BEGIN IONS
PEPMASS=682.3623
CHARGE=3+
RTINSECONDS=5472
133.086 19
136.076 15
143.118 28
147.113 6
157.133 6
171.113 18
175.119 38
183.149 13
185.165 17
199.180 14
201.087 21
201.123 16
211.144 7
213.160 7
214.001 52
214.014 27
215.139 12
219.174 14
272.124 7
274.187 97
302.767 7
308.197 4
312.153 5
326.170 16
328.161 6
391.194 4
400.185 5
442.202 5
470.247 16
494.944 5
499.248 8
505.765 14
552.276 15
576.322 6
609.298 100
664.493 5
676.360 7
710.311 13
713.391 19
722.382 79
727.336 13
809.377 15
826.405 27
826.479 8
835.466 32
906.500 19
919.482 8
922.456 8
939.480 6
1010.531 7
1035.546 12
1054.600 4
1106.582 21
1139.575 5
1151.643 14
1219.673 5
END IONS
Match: AVDNVNNVIAEAIIGYDVR
Match confidence: almost certain, 99%
Alternative assignments: -
Formula: C89H145N25O30 | Monoisotopic mass: 2044.0589 Da | Precursor error: +3.0 ppm | Bonds covered: 14 of 18 | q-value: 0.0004 | Residues whose order the peaks leave open: A1-V2, D3-N4, Y16-D17
Matched peaks: y1 (175.119) | y2 (274.187) | y4 (552.276) | y5 (609.298) | y6 (722.382) | y7 (835.466) | y8 (906.500) | y9 (1035.546) | y10 (1106.582) | y11 (1219.673) | b2 (171.113) | b4 (400.185) | b5 (499.248) | b7 (727.336) | b8 (826.405) | b9 (939.480) | b10 (1010.531) | b11 (1139.575) | b7-17 (710.311) | b8-17 (809.377) | b9-17 (922.456) | a2 (143.118) | p-18^3 (676.360) | internal VI-28 (185.165) | internal AE (201.087) | internal VI (213.160) | internal AEA (272.124) | internal NVN (328.161) | internal NVNN (442.202) | immonium Y (136.076)

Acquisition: Digestion was done with trypsin. The measurements were made on Q Exactive.